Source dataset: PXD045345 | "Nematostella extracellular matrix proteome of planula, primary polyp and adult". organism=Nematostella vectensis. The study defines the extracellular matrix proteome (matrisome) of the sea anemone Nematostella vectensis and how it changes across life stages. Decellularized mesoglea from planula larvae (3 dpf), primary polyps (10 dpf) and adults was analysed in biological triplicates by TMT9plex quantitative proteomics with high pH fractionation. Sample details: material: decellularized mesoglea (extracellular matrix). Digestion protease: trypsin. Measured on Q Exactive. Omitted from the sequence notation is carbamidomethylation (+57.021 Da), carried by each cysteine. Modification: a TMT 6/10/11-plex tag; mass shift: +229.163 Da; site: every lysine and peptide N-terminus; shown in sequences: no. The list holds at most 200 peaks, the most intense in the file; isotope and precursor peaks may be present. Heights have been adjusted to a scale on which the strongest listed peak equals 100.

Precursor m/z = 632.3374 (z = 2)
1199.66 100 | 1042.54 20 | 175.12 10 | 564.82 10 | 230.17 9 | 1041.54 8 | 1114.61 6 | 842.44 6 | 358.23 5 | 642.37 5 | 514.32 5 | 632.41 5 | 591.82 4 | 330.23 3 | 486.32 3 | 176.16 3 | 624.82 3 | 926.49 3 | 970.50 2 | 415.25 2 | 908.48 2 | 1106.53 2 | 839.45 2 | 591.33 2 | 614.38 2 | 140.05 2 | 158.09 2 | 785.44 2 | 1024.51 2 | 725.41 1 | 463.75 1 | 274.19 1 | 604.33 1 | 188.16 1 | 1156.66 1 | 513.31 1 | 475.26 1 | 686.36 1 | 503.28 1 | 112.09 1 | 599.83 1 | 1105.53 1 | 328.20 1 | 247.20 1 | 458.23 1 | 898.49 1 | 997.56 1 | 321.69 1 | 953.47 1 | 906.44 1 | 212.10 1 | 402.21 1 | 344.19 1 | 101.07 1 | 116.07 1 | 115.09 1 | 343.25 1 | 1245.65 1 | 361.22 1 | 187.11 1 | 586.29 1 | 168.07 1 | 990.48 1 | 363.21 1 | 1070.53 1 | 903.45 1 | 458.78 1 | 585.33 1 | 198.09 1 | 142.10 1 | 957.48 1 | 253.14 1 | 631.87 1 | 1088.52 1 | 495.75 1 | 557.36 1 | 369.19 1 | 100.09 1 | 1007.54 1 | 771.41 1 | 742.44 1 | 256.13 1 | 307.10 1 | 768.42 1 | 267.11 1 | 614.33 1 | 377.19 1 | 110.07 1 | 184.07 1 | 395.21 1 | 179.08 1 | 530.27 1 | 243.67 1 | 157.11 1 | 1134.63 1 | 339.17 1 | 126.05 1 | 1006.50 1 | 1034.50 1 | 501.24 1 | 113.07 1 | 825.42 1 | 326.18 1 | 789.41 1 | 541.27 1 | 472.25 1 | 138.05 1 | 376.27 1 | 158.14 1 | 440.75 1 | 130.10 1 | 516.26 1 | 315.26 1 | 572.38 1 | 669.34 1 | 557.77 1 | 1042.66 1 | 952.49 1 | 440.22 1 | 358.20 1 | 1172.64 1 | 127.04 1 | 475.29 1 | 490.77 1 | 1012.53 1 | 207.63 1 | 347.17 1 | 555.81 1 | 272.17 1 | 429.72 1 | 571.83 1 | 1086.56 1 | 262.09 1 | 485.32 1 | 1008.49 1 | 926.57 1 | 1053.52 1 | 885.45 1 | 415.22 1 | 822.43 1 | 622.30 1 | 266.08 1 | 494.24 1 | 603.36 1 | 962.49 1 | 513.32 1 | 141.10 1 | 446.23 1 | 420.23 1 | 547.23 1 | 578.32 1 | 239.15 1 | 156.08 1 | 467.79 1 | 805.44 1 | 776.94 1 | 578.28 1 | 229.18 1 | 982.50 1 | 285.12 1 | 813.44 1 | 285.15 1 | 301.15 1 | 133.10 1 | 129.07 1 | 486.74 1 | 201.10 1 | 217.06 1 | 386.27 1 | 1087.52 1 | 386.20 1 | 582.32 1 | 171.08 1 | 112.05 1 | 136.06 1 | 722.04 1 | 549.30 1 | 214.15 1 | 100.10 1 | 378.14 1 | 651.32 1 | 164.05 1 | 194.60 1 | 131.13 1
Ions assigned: y1 +R at 175.12, y2 +V at 274.19, y3 +S at 361.22, y4 +N at 475.26, y5 +M(ox) at 622.30, y8 +GVQ at 906.44, b1 +Q at 358.23, b2 +G at 415.25, b3 +V at 514.32, b4 +Q at 642.37, b5 +M(ox) at 789.41, b6 +N at 903.45, b7 +S at 990.48, y1-H2O at 157.11, y1-NH3 at 158.09, y3-NH3 at 344.19, y4-NH3 at 458.23, y6-CH4SO at 686.36, y8-CH4SO at 842.44, b5-CH4SO at 725.41, b6-CH4SO at 839.45, b6-H2O at 885.45, b7-CH4SO at 926.49, a1 at 330.23, a3 at 486.32, a4 at 614.38, a7 at 962.49, imm(Q) at 101.07, imm(R-NH3) at 112.09, tag ion at 230.17
Ranking:
  QGVQM(ox)NSVR: 0.99
Modified residues: oxidation on M5; Formula: C48[13C]4H91N16[15N]O17S; Share of listed intensity explained: 24%; Bond coverage: 8 of 8; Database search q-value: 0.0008; Protein: Small ubiquitin-related modifier (NEMVEDRAFT_v1g91283, A7RRX5); Protein's organism: Nematostella vectensis; Observed mass: 1262.660 Da; Order not shown by the fragments: none